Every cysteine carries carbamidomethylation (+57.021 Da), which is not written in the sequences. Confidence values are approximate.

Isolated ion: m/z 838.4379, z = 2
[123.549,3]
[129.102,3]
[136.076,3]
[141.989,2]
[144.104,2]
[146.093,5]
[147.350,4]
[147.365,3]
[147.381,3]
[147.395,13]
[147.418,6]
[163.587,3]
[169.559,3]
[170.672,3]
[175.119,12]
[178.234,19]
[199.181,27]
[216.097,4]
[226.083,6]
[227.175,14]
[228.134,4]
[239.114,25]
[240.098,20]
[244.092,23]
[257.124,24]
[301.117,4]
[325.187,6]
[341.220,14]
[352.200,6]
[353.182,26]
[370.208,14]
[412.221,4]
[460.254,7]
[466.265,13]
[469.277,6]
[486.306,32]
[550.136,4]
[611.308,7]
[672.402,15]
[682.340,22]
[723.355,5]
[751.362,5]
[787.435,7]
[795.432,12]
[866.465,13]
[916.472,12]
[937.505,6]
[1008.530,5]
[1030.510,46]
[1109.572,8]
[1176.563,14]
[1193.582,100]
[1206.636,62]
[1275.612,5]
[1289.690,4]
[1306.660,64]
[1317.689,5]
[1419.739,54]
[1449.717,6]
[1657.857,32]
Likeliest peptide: QQIIYNEDSVPTLR, 0.99
Modified residues: none | Explained intensity: 64% | From protein: Protein DENND6A-like (LOC113507270, A0A7E5X0I7) | Location: 96-109 | Measured neutral mass: 1674.861 Da | Stretches of unproven order: S9-V10, P11-L13
Peak labels: y10+ = 1193.582 | y11+ = 1306.660 | y12+ = 1419.739 | y9+ = 1030.510 | y4+ = 486.306 | int(II-CO) = 199.181 | b3-NH3+ = 353.182 | b2-H2O+ = 239.114 | b2+ = 257.124 | int(NE) = 244.092 | b2-NH3+ = 240.098 | y6+ = 672.402 | y10-NH3+ = 1176.563 | b3+ = 370.208 | int(II) = 227.175 | b4-NH3+ = 466.265 | y8+ = 916.472 | y1+ = 175.119 | y7+ = 787.435 | y4-NH3+ = 469.277 | b3-H2O+ = 352.200 | int(NE-H2O) = 226.083 | int(NE-CO) = 216.097 | Imm-Y = 136.076

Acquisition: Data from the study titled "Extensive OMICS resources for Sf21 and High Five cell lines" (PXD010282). Species listed for the study: Spodoptera frugiperda and Trichoplusia ni. Conditions of this sample: strain: High Five; material: cells; extract: tryptic peptides, high pH reversed-phase prefractionated; method: MaxQuant Andromeda peak list, HCD FTMS. Proteins were proteolysed with trypsin. Processing: isotope clusters collapsed and converted to charge 1; other peaks left as measured.